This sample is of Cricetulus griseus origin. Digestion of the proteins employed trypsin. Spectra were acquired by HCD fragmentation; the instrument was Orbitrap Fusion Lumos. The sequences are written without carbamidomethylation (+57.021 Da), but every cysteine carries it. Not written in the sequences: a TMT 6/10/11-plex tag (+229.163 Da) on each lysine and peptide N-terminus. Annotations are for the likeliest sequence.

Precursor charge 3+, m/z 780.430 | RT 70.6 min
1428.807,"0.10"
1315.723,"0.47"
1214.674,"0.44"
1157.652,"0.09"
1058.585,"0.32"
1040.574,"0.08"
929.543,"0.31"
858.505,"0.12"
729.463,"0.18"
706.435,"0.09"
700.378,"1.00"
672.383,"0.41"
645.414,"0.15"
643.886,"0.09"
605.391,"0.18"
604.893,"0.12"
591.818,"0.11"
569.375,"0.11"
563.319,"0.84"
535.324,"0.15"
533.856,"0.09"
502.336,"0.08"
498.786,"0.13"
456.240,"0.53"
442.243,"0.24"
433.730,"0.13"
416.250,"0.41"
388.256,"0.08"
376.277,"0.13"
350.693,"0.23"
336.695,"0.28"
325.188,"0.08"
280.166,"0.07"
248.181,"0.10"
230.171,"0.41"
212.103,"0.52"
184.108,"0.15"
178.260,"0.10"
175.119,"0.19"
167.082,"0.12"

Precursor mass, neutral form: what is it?
That works out to 2338.268 Da: (m/z − 1.00728) × 3.

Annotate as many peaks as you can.
175.119 = y1 | 184.108 = internal PN-CO | 212.103 = internal PN | 230.171 = intact tag | 325.188 = internal PNI | 350.693 = b3++ | 388.256 = a1 | 416.250 = b1 | 456.240 = b5++ | 502.336 = y4 | 535.324 = a2 | 563.319 = b2 | 591.818 = b8++ | 672.383 = a3 | 700.378 = b3 | 729.463 = y6 | 858.505 = y7 | 929.543 = y8 | 1040.574 = y9-H2O | 1058.585 = y9 | 1157.652 = y10 | 1214.674 = y11 | 1315.723 = y12 | 1428.807 = y13

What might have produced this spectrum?
WFHPNITGVEAENLLLTR
Certainty: near certain
Other contenders: none

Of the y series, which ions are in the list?
y1, y4, y6, y7, y8, y9, y10, y11, y12 and y13.

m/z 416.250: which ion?
What appears at m/z 416.250 is b1, namely the first residue (W), charge 1+.

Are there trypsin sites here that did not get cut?
No site was missed.

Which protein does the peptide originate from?
Tyrosine-protein phosphatase non-receptor type (Ptpn11, A0A9J7FYL8), residues 6 to 23 (not unique: other genes encoding it, 2).